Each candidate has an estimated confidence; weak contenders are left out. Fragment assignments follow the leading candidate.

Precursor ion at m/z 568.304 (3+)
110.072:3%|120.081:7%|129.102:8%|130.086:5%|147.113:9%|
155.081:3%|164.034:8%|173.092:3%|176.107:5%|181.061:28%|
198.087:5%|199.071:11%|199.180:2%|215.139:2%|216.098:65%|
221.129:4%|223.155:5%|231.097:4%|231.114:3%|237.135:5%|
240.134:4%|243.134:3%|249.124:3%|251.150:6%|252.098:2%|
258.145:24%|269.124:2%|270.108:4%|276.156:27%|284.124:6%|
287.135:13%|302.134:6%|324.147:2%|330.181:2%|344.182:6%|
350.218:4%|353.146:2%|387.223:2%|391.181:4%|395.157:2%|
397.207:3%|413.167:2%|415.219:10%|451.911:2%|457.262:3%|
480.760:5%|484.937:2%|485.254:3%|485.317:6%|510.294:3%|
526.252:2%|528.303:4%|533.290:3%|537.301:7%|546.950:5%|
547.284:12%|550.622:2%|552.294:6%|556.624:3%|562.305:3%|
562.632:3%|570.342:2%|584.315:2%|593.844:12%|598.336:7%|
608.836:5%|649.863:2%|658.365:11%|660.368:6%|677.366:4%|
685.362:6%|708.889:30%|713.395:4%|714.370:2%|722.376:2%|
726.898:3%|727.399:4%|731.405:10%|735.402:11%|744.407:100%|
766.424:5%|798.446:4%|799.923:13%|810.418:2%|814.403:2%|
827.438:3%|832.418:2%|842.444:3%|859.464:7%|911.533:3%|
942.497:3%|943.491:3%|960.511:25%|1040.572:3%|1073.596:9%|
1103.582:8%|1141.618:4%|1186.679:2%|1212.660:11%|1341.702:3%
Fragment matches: y1 147.113, y2 276.156, y3 391.181, y4 547.284, y5 660.368, y6 731.405, y7 859.464, y8 960.511, y8 2+ 480.760, y9 1073.596, y9 2+ 537.301, y10 1186.679, y10 2+ 593.844, y11 2+ 658.365, y12 2+ 708.889, y13 2+ 744.407, b2 216.098, b3 287.135, y1-H2O 129.102, y1-NH3 130.086, y2-H2O 258.145, y6-H2O 713.395, y7-NH3 842.444, y8-H2O 942.497, y8-NH3 943.491, y13-H2O 2+ 735.402, y14-NH3 2+ 799.923, b2-H2O 198.087, b2-NH3 199.071, b3-H2O 269.124, b3-NH3 270.108, prec-H2O 3+ 562.305, prec-NH3 3+ 562.632, internal-AT-H2O 155.081, internal-AT 173.092, internal-IT 215.139, internal-TE 231.097, internal-EL 243.134, internal-ATE-H2O 284.124, internal-ATE 302.134, internal-TEL 344.182, internal-ATEL 415.219
Best match: SQATELITQALRDEK, confident
Modified residues: none; Elemental formula: C71H123N21O27; Calculated mass: 1701.8897 Da; From protein: Sorting nexin-15 (SNX15, Q9NRS6); Order not shown by the fragments: S1-Q2

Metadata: Source organism: Homo sapiens. The peptide ions were fragmented by HCD.